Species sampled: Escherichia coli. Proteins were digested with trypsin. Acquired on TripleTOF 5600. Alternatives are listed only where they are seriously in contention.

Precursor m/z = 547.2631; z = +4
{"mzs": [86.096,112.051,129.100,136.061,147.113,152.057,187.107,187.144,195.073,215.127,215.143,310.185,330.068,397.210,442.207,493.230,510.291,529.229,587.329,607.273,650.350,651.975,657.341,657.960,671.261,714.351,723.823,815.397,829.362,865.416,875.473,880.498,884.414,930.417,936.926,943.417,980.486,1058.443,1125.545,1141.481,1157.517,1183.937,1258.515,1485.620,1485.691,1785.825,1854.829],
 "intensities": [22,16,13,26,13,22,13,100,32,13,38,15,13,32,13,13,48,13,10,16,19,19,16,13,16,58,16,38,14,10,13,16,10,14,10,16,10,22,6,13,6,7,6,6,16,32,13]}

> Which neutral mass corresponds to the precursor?
The value is 2185.023 Da, the product of (m/z − 1.00728) and 4.

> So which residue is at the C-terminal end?
Lysine (K).

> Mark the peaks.
- y1 +K, 147.113
- y3 +SY, 397.210
- y4 +I, 510.291
- y5 +M[Oxidation], 657.341
- y6 +G, 714.351
- y7 +T, 815.397
- y8 +D, 930.417
- y16, 1785.825
- y17 2+ +S, 936.926
- y18 3+ +V, 657.960
- y6-CH4SO, 650.350
- y10-H2O, 1141.481
- y17-H2O, 1854.829
- b11-NH3, 1125.545
- a2, 187.144
- internal VS, 187.107
- internal PQTDND, 671.261
- immonium L/I, 86.096

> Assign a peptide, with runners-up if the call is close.
* TIVSDGKPQTDNDTGM[Oxidation]ISYK: almost certain, 99%

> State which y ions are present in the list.
y1, y3, y4, y5, y6, y7, y8, y16, y17 and y18.

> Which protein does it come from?
Uncharacterized lipoprotein YgdI (ygdI, P65292), residues 34 to 53.

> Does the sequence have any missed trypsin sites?
It has none.

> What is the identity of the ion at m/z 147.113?
Peak at m/z 147.113, assigned y1: the last residue (K), charge 1+.